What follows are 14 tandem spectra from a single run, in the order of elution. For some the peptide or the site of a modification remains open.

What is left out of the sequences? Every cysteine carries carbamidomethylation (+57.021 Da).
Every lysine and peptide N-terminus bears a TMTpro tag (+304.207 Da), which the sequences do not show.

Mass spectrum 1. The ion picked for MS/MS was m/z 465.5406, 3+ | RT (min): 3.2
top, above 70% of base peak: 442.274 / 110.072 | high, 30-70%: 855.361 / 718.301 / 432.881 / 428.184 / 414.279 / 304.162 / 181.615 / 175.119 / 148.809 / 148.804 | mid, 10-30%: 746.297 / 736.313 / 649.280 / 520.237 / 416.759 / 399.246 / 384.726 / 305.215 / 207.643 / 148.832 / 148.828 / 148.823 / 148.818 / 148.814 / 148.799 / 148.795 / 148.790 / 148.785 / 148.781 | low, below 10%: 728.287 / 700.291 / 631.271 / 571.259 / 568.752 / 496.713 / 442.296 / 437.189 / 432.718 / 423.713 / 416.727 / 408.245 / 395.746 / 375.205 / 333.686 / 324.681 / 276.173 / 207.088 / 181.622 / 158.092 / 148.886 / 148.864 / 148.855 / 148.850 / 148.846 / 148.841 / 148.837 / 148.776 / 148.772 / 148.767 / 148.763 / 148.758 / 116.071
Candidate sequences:
1. HHS[+79.9663]ESEER | 99%
Chemical formula: C47[13C]7H85N16[15N]2O23P
Assignments: 110.072 [H immonium], 158.092 [y1-17], 175.119 [y1], 304.162 [y2], 305.215 [tag ion], 324.681 [b3-98^2+], 414.279 [a1], 428.184 [y7-98^2+], 432.718 [b5-98^2+], 432.881 [p-98^3+], 442.274 [b1], 520.237 [y4], 631.271 [y5-18], 649.280 [y5], 718.301 [y6-98], 855.361 [y7-98]

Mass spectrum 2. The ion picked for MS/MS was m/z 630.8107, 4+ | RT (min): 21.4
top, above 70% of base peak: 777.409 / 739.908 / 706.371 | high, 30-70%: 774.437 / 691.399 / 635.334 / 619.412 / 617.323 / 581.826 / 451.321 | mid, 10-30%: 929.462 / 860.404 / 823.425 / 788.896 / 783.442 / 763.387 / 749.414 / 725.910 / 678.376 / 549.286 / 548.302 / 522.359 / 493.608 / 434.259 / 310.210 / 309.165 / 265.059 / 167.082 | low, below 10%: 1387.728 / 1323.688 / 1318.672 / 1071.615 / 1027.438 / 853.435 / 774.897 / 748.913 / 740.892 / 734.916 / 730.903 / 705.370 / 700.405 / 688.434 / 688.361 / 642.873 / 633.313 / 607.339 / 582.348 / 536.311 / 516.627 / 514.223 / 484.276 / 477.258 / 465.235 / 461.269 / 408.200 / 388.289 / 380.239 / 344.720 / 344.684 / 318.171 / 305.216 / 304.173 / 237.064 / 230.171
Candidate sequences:
1. ENSAAPS[+79.9663]PGRPQSAS[+79.9663]PAK | 99%
Chemical formula: C88[13C]14H170N26[15N]4O39P2
Assignments: 237.064 [internal PS[+79.9663]-28], 265.059 [internal PS[+79.9663]], 305.216 [tag ion], 310.210 [y3^2+], 344.720 [y4-98^2+], 380.239 [y5-98^2+], 434.259 [b1], 451.321 [y1], 522.359 [y2], 536.311 [y8-98^2+], 548.302 [b2], 607.339 [a3], 617.323 [b3-18], 619.412 [y3], 635.334 [b3], 642.873 [y10-98^2+], 678.376 [a4], 688.361 [b4-18], 688.434 [y4-98], 691.399 [y11-98^2+], 706.371 [b4], 749.414 [a5], 774.897 [y12-98^2+], 777.409 [b5], 823.425 [y13-98^2+], 1071.615 [y8-98]

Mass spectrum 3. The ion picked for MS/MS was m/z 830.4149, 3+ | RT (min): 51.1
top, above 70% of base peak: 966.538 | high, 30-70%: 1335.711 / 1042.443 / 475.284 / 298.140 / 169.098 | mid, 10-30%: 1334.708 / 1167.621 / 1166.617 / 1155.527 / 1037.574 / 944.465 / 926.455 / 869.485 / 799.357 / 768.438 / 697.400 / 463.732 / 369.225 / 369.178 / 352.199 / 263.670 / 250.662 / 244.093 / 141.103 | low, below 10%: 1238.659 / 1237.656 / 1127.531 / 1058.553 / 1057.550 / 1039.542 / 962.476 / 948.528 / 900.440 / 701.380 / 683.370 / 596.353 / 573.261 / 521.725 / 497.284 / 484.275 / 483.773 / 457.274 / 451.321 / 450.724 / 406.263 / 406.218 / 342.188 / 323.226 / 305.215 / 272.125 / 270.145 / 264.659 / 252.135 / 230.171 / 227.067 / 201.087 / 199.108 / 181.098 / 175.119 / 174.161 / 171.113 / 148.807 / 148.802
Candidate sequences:
1. TS[+79.9663]PEQDLPAEAPTATVQPPR | 99%
Chemical formula: C98[13C]7H171N26[15N]2O39P
Assignments: 141.103 [internal PA-28], 169.098 [internal PA], 171.113 [internal PT-28], 175.119 [y1], 181.098 [internal PT-18], 199.108 [internal PT], 201.087 [internal AE], 244.093 [internal QD], 252.135 [internal APT-18], 270.145 [internal APT], 272.125 [internal AEA], 298.140 [internal PAE], 305.215 [tag ion], 352.199 [y3-17], 369.178 [internal PAEA], 369.225 [y3], 406.263 [b1], 475.284 [b2-98], 483.773 [y9^2+], 484.275 [y9^2+ isotope], 497.284 [y4], 573.261 [b2], 596.353 [y5], 697.400 [y6], 701.380 [b4-98], 768.438 [y7], 799.357 [b4], 869.485 [y8], 944.465 [b6-98], 948.528 [y9-18], 966.538 [y9], 1037.574 [y10], 1042.443 [b6], 1057.550 [b7-98], 1058.553 [b7-98 isotope], 1127.531 [a7], 1155.527 [b7], 1166.617 [y11], 1167.621 [y11 isotope], 1237.656 [y12], 1238.659 [y12 isotope], 1334.708 [y13]

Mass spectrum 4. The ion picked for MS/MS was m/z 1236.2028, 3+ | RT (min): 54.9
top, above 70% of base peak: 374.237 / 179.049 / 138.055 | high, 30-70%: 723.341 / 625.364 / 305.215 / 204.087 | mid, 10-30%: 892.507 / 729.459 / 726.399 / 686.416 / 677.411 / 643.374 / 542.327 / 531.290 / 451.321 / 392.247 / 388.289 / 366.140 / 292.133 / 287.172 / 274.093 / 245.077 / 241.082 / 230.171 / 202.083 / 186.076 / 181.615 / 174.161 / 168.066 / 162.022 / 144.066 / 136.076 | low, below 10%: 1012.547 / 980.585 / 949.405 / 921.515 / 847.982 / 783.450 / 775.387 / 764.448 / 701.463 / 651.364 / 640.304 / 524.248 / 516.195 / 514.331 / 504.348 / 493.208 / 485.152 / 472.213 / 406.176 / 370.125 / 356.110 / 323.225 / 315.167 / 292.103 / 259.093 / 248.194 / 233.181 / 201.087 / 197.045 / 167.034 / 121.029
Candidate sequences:
1. S[+79.9663]PAT[+79.9663]PQAKPDGAAGMAAEEEEDEYSGGLC | 85%
Chemical formula: C136[13C]14H236N34[15N]4O62P2S2
Assignments: 136.076 [Y immonium], 179.049 [y1], 202.083 [internal SGG], 292.133 [y2], 305.215 [tag ion], 315.167 [internal SGGL], 406.176 [y4], 472.213 [b1], 493.208 [y5], 542.327 [b3-98], 640.304 [b3], 723.341 [b4-98], 726.399 [b8-98^2+], 729.459 [internal PQAK], 775.387 [b8^2+]

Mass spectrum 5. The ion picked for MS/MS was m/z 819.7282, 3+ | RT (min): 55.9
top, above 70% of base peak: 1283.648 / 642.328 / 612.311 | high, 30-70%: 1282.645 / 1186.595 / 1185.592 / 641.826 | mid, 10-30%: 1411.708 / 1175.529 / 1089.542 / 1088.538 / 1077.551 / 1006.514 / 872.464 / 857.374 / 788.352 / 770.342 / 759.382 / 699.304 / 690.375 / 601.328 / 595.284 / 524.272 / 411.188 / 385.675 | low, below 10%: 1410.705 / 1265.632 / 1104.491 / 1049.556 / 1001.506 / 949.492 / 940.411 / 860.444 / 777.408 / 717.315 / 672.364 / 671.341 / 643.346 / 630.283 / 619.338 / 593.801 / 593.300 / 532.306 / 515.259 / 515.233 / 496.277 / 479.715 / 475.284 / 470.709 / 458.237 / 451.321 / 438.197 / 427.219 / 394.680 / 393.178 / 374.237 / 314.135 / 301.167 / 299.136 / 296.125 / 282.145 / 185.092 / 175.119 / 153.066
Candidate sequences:
1. S[+79.9663]TGSASTAGAPPSELFPGPGER | 75%
2. ST[+79.9663]GSASTAGAPPSELFPGPGER | 20%
The site of the modification is ambiguous.
Assignments, taking the likeliest candidate: 175.119 [y1], 185.092 [internal PS], 282.145 [internal PPS], 296.125 [internal PSE-18], 314.135 [internal PSE], 411.188 [internal PPSE], 427.219 [internal PSEL], 438.197 [internal PGPGE], 458.237 [y4], 475.284 [b2-98], 515.259 [y5], 524.272 [internal PPSEL], 532.306 [b3-98], 593.300 [y11^2+], 595.284 [y6-17], 612.311 [y6], 619.338 [b4-98], 630.283 [b3], 641.826 [y12^2+], 671.341 [internal PPSELF], 690.375 [b5-98], 699.304 [b4-18], 717.315 [b4], 759.382 [y7], 770.342 [b5-18], 777.408 [b6-98], 788.352 [b5], 857.374 [b6-18], 872.464 [y8], 949.492 [b8-98], 1001.506 [y9], 1006.514 [b9-98], 1077.551 [b10-98], 1088.538 [y10], 1089.542 [y10 isotope], 1104.491 [b9], 1175.529 [b10], 1185.592 [y11], 1186.595 [y11 isotope], 1282.645 [y12], 1410.705 [y14]

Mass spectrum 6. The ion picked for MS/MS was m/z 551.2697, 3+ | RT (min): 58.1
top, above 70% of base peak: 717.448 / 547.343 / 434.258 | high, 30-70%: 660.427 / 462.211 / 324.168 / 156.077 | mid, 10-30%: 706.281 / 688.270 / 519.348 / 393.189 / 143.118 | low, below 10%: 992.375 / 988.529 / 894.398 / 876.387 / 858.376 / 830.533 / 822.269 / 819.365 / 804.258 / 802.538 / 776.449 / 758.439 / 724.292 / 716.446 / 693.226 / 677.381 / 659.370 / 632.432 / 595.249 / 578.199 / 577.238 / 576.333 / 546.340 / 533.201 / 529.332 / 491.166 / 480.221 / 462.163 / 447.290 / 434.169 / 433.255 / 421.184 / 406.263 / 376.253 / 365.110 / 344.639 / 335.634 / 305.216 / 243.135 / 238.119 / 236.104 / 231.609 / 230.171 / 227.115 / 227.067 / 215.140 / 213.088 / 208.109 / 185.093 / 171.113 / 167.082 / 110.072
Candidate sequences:
1. ELLGLEDSS[+79.9663]PAH | 98%
Chemical formula: C62[13C]7H112N15[15N]2O27P
Assignments: 110.072 [H immonium], 143.118 [internal LG-28], 156.077 [y1], 171.113 [internal LG], 215.140 [internal LE-28], 227.115 [y2], 243.135 [internal LE], 305.216 [tag ion], 324.168 [y3], 393.189 [y4-98], 406.263 [a1], 434.258 [b1], 480.221 [y5-98], 491.166 [y4], 519.348 [a2], 529.332 [b2-18], 547.343 [b2], 578.199 [y5], 595.249 [y6-98], 632.432 [a3], 660.427 [b3], 693.226 [y6], 717.448 [b4], 724.292 [y7-98], 802.538 [a5], 804.258 [y7-18], 822.269 [y7], 830.533 [b5], 894.398 [y9-98], 992.375 [y9]

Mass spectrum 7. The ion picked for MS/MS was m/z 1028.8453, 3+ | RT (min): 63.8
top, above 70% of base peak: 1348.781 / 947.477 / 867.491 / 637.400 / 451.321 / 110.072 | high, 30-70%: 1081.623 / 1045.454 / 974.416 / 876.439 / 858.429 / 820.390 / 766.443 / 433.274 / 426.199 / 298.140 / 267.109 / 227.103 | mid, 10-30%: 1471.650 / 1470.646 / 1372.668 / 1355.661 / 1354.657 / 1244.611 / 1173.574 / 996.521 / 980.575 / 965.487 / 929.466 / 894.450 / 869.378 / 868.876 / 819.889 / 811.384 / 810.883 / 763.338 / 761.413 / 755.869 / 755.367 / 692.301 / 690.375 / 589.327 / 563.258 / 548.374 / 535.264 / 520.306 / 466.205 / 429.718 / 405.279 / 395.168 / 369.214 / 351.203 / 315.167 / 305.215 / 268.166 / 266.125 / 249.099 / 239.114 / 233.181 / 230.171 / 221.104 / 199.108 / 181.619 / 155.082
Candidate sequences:
1. QSS[+79.9663]TADAPEAQHEPGITITEWK | 80%
2. QSST[+79.9663]ADAPEAQHEPGITITEWK | 15%
The site of the modification is ambiguous.
Assignments, taking the likeliest candidate: 110.072 [H immonium], 155.082 [internal PG], 199.108 [internal PE-28], 227.103 [internal PE], 239.114 [internal HE-28], 249.099 [internal HE-18], 266.125 [internal QH], 267.109 [internal HE], 268.166 [internal PGI], 298.140 [internal APE], 305.215 [tag ion], 369.214 [internal PGIT], 395.168 [internal QHE], 405.279 [a1], 426.199 [internal PEAQ], 433.274 [b1], 451.321 [y1], 466.205 [internal EAQH], 520.306 [b2], 563.258 [internal PEAQH], 589.327 [b3-98], 637.400 [y2], 690.375 [b4-98], 692.301 [internal PEAQHE], 755.367 [b12-98^2+], 755.869 [b12-98^2+ isotope], 761.413 [b5-98], 766.443 [y3], 819.889 [b13-98^2+], 820.390 [b13-98^2+ isotope], 867.491 [y4], 868.876 [b13^2+], 869.378 [b13^2+ isotope], 876.439 [b6-98], 947.477 [b7-98], 974.416 [b6], 980.575 [y5], 1045.454 [b7], 1081.623 [y6], 1173.574 [b9-98], 1244.611 [b10-98], 1348.781 [y9], 1372.668 [b11-98], 1470.646 [b11], 1471.650 [b11 isotope]

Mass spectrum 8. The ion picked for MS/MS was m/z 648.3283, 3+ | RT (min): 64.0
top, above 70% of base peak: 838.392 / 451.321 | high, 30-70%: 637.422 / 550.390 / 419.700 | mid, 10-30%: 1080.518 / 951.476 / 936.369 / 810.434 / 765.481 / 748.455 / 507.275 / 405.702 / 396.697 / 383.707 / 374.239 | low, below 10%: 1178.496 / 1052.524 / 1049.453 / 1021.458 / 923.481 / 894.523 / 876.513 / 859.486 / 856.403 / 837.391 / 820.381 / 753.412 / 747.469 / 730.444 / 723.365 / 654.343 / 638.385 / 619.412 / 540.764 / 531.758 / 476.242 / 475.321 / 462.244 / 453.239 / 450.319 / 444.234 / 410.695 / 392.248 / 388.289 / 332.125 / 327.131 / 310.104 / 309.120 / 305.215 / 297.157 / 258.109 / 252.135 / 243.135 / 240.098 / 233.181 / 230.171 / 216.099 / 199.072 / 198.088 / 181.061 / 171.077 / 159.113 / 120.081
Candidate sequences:
1. SDFS[+79.9663]DLEQSVK | 99%
Chemical formula: C69[13C]14H134N15[15N]4O31P
Assignments: 120.081 [F immonium], 198.088 [internal QS-18], 216.099 [internal QS], 240.098 [internal EQ-18], 243.135 [internal LE], 258.109 [internal EQ], 305.215 [tag ion], 374.239 [y4-18^2+], 392.248 [b1], 451.321 [y1], 507.275 [b2], 550.390 [y2], 619.412 [y3-18], 637.422 [y3], 654.343 [b3], 723.365 [b4-98], 747.469 [y4-18], 748.455 [y4-17], 765.481 [y4], 838.392 [b5-98], 876.513 [y5-18], 894.523 [y5], 936.369 [b5], 951.476 [b6-98], 1021.458 [a6], 1049.453 [b6], 1080.518 [b7-98], 1178.496 [b7]

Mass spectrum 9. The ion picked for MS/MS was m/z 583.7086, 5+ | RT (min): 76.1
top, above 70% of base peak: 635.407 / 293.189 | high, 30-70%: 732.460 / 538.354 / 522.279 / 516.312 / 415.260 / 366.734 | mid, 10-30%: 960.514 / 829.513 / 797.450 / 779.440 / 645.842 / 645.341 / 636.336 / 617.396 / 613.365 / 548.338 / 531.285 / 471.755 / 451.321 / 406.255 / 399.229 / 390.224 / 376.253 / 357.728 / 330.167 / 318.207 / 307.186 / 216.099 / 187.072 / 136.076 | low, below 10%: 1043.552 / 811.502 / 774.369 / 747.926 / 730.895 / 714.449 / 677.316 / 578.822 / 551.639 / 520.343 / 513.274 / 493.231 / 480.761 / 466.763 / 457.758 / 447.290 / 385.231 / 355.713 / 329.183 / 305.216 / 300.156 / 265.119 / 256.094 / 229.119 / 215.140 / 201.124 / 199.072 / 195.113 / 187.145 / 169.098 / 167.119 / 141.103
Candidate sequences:
1. AAS[+79.9663]PPSYTLDLGESQLAPPPSK | 99%
Chemical formula: C115[13C]14H207N26[15N]4O43P
Assignments: 136.076 [Y immonium], 141.103 [internal AP-28], 167.119 [internal PP-28], 169.098 [internal AP], 187.072 [internal GE], 187.145 [internal TL-28], 195.113 [internal PP], 201.124 [internal LD-28], 215.140 [internal TL], 216.099 [internal SQ], 229.119 [internal LD], 265.119 [internal YT], 300.156 [internal LGE], 305.216 [tag ion], 318.207 [y3^2+], 329.183 [internal SQL], 330.167 [internal TLD], 357.728 [y4-18^2+], 366.734 [y4^2+], 376.253 [b1], 406.255 [y5-18^2+], 415.260 [y5^2+], 447.290 [b2], 451.321 [y1], 493.231 [internal YTLD], 516.312 [b3-98], 520.343 [y2-18], 538.354 [y2], 613.365 [b4-98], 617.396 [y3-18], 635.407 [y3], 677.316 [internal PSYTLD], 714.449 [y4-18], 732.460 [y4], 797.450 [b6-98], 811.502 [y5-18], 829.513 [y5], 960.514 [b7-98]

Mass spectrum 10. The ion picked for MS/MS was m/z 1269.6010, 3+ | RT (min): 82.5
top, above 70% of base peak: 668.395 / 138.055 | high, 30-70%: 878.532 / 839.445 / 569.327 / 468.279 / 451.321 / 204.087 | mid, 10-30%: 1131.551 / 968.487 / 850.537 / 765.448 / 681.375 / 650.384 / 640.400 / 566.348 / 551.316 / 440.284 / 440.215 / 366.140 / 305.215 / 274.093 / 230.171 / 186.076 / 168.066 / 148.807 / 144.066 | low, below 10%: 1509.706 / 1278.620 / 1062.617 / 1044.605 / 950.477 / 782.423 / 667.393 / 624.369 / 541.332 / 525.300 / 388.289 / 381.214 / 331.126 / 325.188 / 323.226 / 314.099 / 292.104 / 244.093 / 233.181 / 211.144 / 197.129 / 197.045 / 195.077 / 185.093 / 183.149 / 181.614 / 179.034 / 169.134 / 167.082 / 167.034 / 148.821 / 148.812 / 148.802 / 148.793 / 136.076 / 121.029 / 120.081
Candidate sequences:
1. YTVPLPSPVQDSENLS[+79.9663]GESGSFYEGTDDK | 40%
2. YTVPLPSPVQDS[+79.9663]ENLSGESGSFYEGTDDK | 35%
3. YTVPLPS[+79.9663]PVQDSENLSGESGSFYEGTDDK | 15%
The site of the modification is ambiguous.
Assignments, taking the likeliest candidate: 120.081 [F immonium], 136.076 [Y immonium], 167.082 [internal PS-18], 169.134 [internal VP-28], 183.149 [internal PL-28], 185.093 [internal PS], 197.129 [internal VP], 211.144 [internal PL], 244.093 [internal QD], 305.215 [tag ion], 325.188 [internal PVQ], 331.126 [internal QDS], 381.214 [internal PSPV], 440.215 [internal PVQD], 440.284 [a1], 451.321 [y1], 468.279 [b1], 541.332 [a2], 551.316 [b2-18], 566.348 [y2], 569.327 [b2], 640.400 [a3], 650.384 [b3-18], 668.395 [b3], 681.375 [y3], 765.448 [b4], 782.423 [y4], 839.445 [y5], 850.537 [a5], 878.532 [b5], 950.477 [y6-18], 968.487 [y6], 1044.605 [b7-18], 1062.617 [b7], 1131.551 [y7], 1278.620 [y8], 1509.706 [y11]

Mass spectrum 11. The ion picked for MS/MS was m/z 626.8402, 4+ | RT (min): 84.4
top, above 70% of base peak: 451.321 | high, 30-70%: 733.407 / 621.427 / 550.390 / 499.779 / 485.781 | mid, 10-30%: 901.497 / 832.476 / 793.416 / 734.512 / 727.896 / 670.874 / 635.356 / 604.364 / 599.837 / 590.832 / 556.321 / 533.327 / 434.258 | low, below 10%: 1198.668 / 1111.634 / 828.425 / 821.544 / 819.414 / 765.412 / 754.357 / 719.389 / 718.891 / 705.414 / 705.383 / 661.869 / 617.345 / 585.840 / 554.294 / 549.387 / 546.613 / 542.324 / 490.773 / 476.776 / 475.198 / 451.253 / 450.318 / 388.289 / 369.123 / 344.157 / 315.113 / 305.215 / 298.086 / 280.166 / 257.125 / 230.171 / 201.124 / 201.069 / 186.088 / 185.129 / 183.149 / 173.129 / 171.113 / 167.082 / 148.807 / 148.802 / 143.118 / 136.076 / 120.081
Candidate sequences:
1. EVAEVS[+79.9663]PLSAANMSIAVK | 99%
Chemical formula: C94[13C]14H185N22[15N]4O36PS
Assignments: 143.118 [internal VA-28], 171.113 [internal VA], 173.129 [internal LS-28], 185.129 [internal IA], 186.088 [internal AN], 201.124 [internal LS], 257.125 [internal AAN], 305.215 [tag ion], 344.157 [internal SAAN], 434.258 [b1], 451.321 [y1], 533.327 [b2], 550.390 [y2], 554.294 [internal PLSAAN], 604.364 [b3], 621.427 [y3], 705.414 [a4], 733.407 [b4], 734.512 [y4], 821.544 [y5], 828.425 [y13-17^2+], 832.476 [b5], 901.497 [b6-98], 1111.634 [b8-98], 1198.668 [b9-98]

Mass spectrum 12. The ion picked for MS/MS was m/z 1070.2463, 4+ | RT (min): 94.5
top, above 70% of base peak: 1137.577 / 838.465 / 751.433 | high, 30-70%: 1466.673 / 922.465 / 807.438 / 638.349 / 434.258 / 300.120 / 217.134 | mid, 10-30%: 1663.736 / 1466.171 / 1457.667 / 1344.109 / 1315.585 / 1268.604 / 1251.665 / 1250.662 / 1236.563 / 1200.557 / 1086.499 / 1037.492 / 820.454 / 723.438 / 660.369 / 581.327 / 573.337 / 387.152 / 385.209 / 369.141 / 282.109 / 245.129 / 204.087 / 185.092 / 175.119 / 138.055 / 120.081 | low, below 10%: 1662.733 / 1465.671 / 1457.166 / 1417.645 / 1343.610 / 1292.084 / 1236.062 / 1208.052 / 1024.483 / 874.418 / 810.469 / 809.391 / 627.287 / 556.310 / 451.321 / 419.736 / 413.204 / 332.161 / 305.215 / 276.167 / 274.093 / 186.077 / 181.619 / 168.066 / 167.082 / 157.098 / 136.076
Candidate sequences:
1. EFGISPSDIPFSQGGGSRPDLS[+79.9663]PSYDYDDFSPSITR | 70%
2. EFGISPSDIPFSQGGGS[+79.9663]RPDLSPSYDYDDFSPSITR | 25%
The site of the modification is ambiguous.
Assignments, taking the likeliest candidate: 120.081 [F immonium], 136.076 [Y immonium], 157.098 [internal SP-28], 167.082 [internal SP-18], 175.119 [y1], 185.092 [internal SP], 217.134 [internal PF-28], 245.129 [internal PF], 276.167 [y2], 282.109 [internal PSD-18], 300.120 [internal PSD], 305.215 [tag ion], 332.161 [internal PFS], 385.209 [internal ISPS], 387.152 [internal SPSD], 413.204 [internal PSDI], 434.258 [b1], 556.310 [y5-17], 573.337 [y5], 581.327 [b2], 638.349 [b3], 660.369 [y6], 723.438 [a4], 751.433 [b4], 807.438 [y7], 810.469 [a5], 820.454 [b5-18], 838.465 [b5], 922.465 [y8], 1037.492 [y9], 1137.577 [b8], 1200.557 [y10], 1236.062 [y23-98^2+], 1250.662 [b9], 1251.665 [b9 isotope], 1315.585 [y11], 1343.610 [y25-98^2+], 1344.109 [y25-98^2+ isotope], 1465.671 [y27-98^2+], 1662.733 [y14], 1663.736 [y14 isotope]

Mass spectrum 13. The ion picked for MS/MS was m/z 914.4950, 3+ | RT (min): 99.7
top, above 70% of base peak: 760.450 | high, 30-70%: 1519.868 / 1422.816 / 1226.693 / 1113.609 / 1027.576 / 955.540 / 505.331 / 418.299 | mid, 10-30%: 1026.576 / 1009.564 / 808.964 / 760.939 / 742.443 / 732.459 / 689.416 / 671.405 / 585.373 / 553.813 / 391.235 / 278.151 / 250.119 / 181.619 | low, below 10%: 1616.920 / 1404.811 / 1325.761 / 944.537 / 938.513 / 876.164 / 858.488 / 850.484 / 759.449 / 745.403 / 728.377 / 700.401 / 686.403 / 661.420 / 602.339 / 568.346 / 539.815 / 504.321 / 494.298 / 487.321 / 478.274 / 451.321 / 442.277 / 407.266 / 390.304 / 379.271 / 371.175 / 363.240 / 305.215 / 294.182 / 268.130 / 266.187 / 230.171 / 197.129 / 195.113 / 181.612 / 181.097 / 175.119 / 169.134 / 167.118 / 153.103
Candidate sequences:
1. ISPSAPST[+79.9663]PPPVLSAPLCPSLLR | 98%
Chemical formula: C114[13C]7H203N28[15N]2O37PS
Assignments: 167.118 [internal PP-28], 169.134 [internal PV-28], 175.119 [y1], 195.113 [internal PP], 197.129 [internal PV], 294.182 [internal PPV], 305.215 [tag ion], 371.175 [internal PLC], 390.304 [a1], 391.235 [internal PPPV], 407.266 [internal PPVL], 418.299 [b1], 478.274 [y8^2+], 487.321 [b2-18], 494.298 [internal PPVLS], 504.321 [internal PPPVL], 505.331 [b2], 568.346 [y5-17], 585.373 [y5], 661.420 [a4], 671.405 [b4-18], 689.416 [b4], 728.377 [y6-17], 732.459 [a5], 742.443 [b5-18], 745.403 [y6], 760.450 [b5], 808.964 [y15^2+], 850.484 [y16-98^2+], 858.488 [y7], 938.513 [y8-17], 944.537 [b7], 955.540 [y8], 1026.576 [y9], 1027.576 [b8-98], 1113.609 [y10], 1226.693 [y11], 1325.761 [y12], 1404.811 [y13-18], 1422.816 [y13], 1519.868 [y14], 1616.920 [y15]

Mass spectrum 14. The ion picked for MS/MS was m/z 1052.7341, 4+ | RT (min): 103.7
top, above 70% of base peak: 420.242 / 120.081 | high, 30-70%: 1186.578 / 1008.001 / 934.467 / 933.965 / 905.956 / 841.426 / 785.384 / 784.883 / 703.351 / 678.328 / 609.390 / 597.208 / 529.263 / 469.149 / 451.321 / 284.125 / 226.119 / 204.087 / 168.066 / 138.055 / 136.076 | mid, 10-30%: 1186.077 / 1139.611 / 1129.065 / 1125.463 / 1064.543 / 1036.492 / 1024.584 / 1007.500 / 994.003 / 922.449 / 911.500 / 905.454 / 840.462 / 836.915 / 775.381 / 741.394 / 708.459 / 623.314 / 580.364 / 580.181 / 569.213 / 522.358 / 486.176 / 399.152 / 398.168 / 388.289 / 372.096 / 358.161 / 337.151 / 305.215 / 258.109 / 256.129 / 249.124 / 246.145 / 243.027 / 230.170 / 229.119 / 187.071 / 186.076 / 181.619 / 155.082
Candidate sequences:
1. DPEERPTFEYLQGFLEDYFTATEPQY[+79.9663]QPGENL | 80%
2. DPEERPTFEYLQGFLEDY[+79.9663]FTATEPQYQPGENL | 10%
The site of the modification is ambiguous.
Assignments, taking the likeliest candidate: 120.081 [F immonium], 136.076 [Y immonium], 229.119 [y2-17], 246.145 [y2], 284.125 [internal PGE], 305.215 [tag ion], 358.161 [y3-17], 398.168 [internal PGEN], 420.242 [b1], 469.149 [internal PQY[+79.9663]], 529.263 [y5], 597.208 [internal PQY[+79.9663]Q], 703.351 [b9^2+], 775.381 [b4], 784.883 [b10^2+], 785.384 [b10^2+ isotope], 841.426 [b11^2+], 905.454 [b12^2+], 905.956 [b12^2+ isotope], 933.965 [b13^2+], 934.467 [b13^2+ isotope], 1007.500 [b14^2+], 1008.001 [b14^2+ isotope], 1125.463 [y9], 1186.077 [b17^2+], 1186.578 [b17^2+ isotope]
Apparently also in the isolation window: LCYVALDFEQEMATAASSSSLEK, 3+, precursor 1053.54. Ions: 451.321 [y1], 580.364 [y2], 741.394 [b3], 840.462 [b4], 911.500 [b5], 1024.584 [b6], 1139.611 [b7]

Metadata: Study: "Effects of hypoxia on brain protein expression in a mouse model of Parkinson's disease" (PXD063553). The sample was taken from Mus musculus. Experimental condition: strain: C57BL/6J; material: substantia nigra; extract: phosphopeptide enrichment (Fe-NTA); method: TMTpro multiplex, Orbitrap LC-MS/MS; mixed conditions: alpha-synuclein monomer or preformed fibril injection, normoxia (21% oxygen) or hypoxia (11% oxygen). Proteins were digested with trypsin. How were the ions fragmented? By HCD.